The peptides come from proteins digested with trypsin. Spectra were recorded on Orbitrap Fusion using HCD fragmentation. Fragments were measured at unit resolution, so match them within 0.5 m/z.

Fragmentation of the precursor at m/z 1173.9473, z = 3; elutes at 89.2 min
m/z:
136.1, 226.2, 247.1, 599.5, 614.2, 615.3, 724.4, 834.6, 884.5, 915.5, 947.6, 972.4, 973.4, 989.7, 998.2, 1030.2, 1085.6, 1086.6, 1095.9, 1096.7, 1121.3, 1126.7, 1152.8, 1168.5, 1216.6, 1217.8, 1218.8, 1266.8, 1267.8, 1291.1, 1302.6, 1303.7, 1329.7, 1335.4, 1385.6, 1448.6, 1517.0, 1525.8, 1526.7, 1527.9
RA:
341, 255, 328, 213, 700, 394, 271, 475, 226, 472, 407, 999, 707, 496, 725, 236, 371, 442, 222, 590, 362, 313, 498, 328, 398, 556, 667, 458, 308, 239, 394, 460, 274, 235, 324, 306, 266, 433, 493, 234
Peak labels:
- y9, 915.5
- y10 +G, 972.4
- y11 +I, 1085.6
- y12 +M, 1216.6
- y13 +I, 1329.7
- y15 +PV, 1525.8
- b2 +VF, 247.1
- b11, 1385.6
- b14++ +PAN, 834.6
- b16++ +PE, 947.6
- b17++ +T, 998.2
- b19++ +PV, 1095.9
- b20++ +I, 1152.8
- y10 isotope, 973.4
- y15 isotope, 1526.7
Best match: VFIEHNDNFRLPANPETPVIMIGPGTGIAPFR - 90%
Molecular formula: C161H247N43O44S
Calculated monoisotopic mass: 3518.8133 Da
Precursor error: +1.9 ppm
Bond coverage: 10 of 31
Measured neutral mass: 3518.820 Da